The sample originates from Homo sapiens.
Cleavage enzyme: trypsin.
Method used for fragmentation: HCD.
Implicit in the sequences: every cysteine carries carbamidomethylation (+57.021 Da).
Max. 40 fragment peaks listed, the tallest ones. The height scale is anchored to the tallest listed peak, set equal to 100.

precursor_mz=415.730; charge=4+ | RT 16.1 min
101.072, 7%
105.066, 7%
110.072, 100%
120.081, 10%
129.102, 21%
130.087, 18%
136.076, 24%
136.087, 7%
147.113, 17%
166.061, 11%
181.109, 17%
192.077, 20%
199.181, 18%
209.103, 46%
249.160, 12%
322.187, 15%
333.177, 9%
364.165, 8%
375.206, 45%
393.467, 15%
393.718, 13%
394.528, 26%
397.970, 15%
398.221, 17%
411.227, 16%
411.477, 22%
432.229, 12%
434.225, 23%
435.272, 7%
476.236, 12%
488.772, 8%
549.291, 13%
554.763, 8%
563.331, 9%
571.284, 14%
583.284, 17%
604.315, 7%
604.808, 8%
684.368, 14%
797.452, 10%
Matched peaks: 147.113: y1 +K, 333.177: y3 +GE, 434.225: y4 +T, 571.284: y5 +H, 684.368: y6 +I, 797.452: y7 +I, 549.291: y9^2 +HY, 397.970: y13^4, 209.103: b2 +AH, 322.187: b3 +L, 435.272: b4 +I, 563.331: b5 +Q, 432.229: b7^2 +HY, 488.772: b8^2 +I, 129.102: y1-H2O, 130.087: y1-NH3, 604.315: y10-H2O^2, 604.808: y10-NH3^2, 181.109: a2, 411.227: p-H2O^4, 411.477: p-NH3^4, 101.072: imm Q, 110.072: imm H, 136.076: imm Y, 398.221: y13^4+i
Peptide candidates:
1) AHLIQHYIIHTGEK [99%]
PTMs: none
From protein: Zinc finger protein 550 (ZNF550, Q7Z398)
Taxon: Homo sapiens
Neutral mass: 1658.891 Da
Residues the ladder does not order: H6-Y7, G12-E13